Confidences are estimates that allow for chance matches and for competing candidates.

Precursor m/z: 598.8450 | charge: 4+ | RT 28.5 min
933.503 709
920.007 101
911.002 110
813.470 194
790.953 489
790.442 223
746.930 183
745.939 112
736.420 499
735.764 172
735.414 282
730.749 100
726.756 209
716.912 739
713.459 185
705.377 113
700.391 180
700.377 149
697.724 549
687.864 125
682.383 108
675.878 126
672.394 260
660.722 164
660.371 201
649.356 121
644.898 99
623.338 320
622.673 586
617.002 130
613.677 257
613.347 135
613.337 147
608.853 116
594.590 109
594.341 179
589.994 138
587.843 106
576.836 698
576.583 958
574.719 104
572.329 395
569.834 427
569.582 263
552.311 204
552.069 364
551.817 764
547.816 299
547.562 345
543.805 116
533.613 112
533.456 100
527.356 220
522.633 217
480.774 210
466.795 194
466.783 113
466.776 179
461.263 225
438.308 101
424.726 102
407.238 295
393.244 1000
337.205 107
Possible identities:
1. RTWKGAIFGGFKSKDSVPKLVA 0.90
PTMs: none
Molecular formula: C112H178N30O28
Error: +3.4 ppm
Matched intensity: 33%
Bond coverage: 8 of 21
Neutral mass: 2391.351 Da
Fragment matches: y5 = 527.356; y7 = 713.459; y14++ = 716.912; y15++ = 790.442; y18++ = 911.002; b4 = 572.329; b6 = 700.391; b7 = 813.470; b7++ = 407.238; b8++ = 480.774; b17++ = 933.503; b17+++ = 622.673; b19+++ = 697.724; b20+++ = 735.414; b6-H2O = 682.383; a6 = 672.394; p-H2O++++ = 594.341; p-NH3++++ = 594.590; internal VPKL = 438.308

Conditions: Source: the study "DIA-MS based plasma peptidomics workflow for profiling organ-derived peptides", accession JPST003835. The sample material stems from Mus musculus. Sample conditions: material: liver; extract: endogenous peptide extract. Protease: none. Mass spectrometer used: timsTOF HT.